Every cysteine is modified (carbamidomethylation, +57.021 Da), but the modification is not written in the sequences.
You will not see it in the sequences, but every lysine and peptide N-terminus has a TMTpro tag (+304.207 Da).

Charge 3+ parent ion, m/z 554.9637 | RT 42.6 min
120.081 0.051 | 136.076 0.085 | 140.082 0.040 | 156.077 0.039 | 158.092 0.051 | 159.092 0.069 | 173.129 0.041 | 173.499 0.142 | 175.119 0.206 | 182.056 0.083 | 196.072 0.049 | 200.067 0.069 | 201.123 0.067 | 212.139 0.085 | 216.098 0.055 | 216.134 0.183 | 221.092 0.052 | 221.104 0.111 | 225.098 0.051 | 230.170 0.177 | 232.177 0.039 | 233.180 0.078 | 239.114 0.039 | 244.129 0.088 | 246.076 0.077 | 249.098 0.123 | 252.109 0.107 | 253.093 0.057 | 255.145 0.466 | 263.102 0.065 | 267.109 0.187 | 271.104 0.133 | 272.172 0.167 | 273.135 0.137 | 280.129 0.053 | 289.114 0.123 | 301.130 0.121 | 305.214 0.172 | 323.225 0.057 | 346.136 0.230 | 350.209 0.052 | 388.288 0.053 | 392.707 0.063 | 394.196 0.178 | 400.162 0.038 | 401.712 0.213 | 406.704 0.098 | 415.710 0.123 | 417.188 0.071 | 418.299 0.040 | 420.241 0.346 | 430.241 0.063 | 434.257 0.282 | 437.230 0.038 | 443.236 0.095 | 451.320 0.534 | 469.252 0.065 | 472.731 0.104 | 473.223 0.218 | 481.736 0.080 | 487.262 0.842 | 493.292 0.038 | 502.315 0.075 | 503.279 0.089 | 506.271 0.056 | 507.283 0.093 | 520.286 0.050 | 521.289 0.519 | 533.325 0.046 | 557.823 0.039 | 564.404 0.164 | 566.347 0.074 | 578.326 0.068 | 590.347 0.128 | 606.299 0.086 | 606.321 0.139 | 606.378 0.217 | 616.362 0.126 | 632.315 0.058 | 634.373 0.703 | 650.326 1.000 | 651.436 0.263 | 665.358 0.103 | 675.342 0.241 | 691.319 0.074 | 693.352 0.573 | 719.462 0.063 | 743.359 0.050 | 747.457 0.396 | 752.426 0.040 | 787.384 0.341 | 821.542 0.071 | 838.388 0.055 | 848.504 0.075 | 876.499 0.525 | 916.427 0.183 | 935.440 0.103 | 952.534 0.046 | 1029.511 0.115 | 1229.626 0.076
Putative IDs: {"ESLLEHYGGTPR": 0.99}
PTMs: only the fixed ones | Formula: C67[13C]7H116N18[15N]2O23 | Theoretical neutral mass: 1661.8698 Da | Bond coverage: 10 of 11 | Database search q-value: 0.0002 | Species: Rattus norvegicus | Observed mass: 1661.869 Da | Order not fixed by the main ion series: G9-T10
Fragment ions: imm Y at 136.076, y1-NH3 at 158.092, internal SL-CO at 173.129, y1 at 175.119, internal SL at 201.123, internal GGT at 216.098, internal YG at 221.092, internal EH-CO at 239.114, internal EH-H2O at 249.098, y2-NH3 at 255.145, internal EH at 267.109, y2 at 272.172, internal HY-CO at 273.135, internal HY at 301.130, whole tag at 305.214, y7^2+ at 394.196, y4 at 430.241, b1 at 434.257, y5-H2O at 469.252, y5 at 487.262, a2 at 493.292, b2-H2O at 503.279, b6^2+ at 507.283, b2 at 521.289, a3 at 606.378, b3-H2O at 616.362, y6-H2O at 632.315, b3 at 634.373, y6 at 650.326, a4 at 719.462, b4 at 747.457, y7 at 787.384, a5 at 848.504, b5 at 876.499, y8 at 916.427, y9 at 1029.511, y11 at 1229.626

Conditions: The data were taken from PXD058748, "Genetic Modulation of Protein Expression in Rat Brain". The sample is from Rattus norvegicus. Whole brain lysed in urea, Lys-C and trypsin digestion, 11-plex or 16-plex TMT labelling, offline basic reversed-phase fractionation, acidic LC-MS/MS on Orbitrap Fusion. Conditions of this sample: material: whole brain. Protein cleavage by trypsin. Instrument used: Orbitrap Fusion. Fragmentation used: HCD.